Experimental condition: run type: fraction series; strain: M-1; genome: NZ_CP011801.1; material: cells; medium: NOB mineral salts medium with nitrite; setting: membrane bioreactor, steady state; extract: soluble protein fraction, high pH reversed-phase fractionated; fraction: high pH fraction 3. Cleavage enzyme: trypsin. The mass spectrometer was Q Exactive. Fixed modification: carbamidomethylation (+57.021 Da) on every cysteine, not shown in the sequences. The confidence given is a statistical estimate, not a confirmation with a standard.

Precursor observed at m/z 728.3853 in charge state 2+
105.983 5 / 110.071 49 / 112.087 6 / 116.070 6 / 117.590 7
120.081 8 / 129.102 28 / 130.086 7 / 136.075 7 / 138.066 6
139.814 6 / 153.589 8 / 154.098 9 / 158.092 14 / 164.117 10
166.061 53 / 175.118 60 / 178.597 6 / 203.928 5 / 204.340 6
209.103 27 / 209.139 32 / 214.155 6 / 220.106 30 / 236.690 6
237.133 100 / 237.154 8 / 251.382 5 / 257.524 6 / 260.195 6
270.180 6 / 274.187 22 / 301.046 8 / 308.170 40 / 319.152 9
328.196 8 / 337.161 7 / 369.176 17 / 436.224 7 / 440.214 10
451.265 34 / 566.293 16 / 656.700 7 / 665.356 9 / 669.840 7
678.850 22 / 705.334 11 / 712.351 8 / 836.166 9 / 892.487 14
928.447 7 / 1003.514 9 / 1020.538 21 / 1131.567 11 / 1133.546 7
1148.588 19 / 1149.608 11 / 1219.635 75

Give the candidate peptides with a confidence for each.
VHAQQQVVDLYR (prob. 99%)

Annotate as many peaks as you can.
110.071,immonium H
112.087,immonium R-NH3
136.075,immonium Y
158.092,y(1)-NH3
175.118,y(1)
209.103,int(HA)
209.139,a(2)
237.133,b(2)
308.170,b(3)
337.161,int(HAQ)
436.224,b(4)
451.265,y(3)
566.293,y(4)
665.356,y(5)
669.840,y(11)-H2O 2+
678.850,y(11) 2+
892.487,y(7)
1003.514,y(8)-NH3
1020.538,y(8)
1131.567,y(9)-NH3
1148.588,y(9)
1219.635,y(10)

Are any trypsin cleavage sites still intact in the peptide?
No.

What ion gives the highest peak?
At m/z 237.133: b(2), corresponding to the first 2 residues (VH), charge 1+.